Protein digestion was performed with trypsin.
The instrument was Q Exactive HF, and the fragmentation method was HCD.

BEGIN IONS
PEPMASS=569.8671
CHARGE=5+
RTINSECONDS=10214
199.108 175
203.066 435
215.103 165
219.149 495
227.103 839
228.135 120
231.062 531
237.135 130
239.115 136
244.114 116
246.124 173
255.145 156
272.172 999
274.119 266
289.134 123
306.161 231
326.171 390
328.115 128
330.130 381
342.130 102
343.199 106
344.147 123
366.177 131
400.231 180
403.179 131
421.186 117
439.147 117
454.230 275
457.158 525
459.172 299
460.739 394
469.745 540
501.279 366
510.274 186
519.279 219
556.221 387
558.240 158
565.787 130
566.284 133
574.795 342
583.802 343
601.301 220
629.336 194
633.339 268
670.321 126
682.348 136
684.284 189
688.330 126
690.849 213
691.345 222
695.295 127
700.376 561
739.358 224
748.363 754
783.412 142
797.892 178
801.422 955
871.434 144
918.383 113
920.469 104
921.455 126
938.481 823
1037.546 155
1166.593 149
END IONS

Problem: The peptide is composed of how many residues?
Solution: 24 residues in total.

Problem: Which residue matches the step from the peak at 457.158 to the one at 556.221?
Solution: They sit 99.063 apart, and that matches valine (V) (residue mass 99.068).

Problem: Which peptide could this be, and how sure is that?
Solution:
1. DDPEVQFSWFVDDVEVHTAQTQPR (confident)

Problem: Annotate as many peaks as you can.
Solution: y2 at 272.172, y7 at 801.422, int. PE at 227.103, y8 at 938.481, y13(2+) at 748.363, y6 at 700.376, y8(2+) at 469.745, b2 at 231.062, b4 at 457.158, a2 at 203.066, y8-H2O(2+) at 460.739, int. PEV at 326.171, b5 at 556.221, int. VDD at 330.130, y4 at 501.279, y10(2+) at 583.802, y10-H2O(2+) at 574.795, int. DDVE at 459.172, int. PEVQ at 454.230, y11(2+) at 633.339, int. SW at 274.119, y13-H2O(2+) at 739.358, y12(2+) iso1 at 691.345, int. PEVQF at 601.301, y9(2+) at 519.279, y12(2+) at 690.849, y5 at 629.336, b6 at 684.284, y9-H2O(2+) at 510.274, y3 at 400.231, y14(2+) at 797.892, int. PE-CO at 199.108, int. SW-CO at 246.124, int. VD at 215.103, y2-NH3 at 255.145, y9 at 1037.546, y10 at 1166.593, y15(2+) at 871.434, y7-H2O at 783.412, int. HT at 239.115, int. EVH at 366.177, int. FSW-H2O at 403.179, int. VH at 237.135, b3 at 328.115, y8-NH3 at 921.455, int. PEVQFS at 688.330, int. DVE at 344.147, int. VQ at 228.135, int. FSW at 421.186, b4-H2O at 439.147, b8 at 918.383, y8-H2O at 920.469, int. DPE at 342.130

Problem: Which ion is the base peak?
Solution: mz=272.172; ion=y2; description=the last 2 residues (PR), charge 1+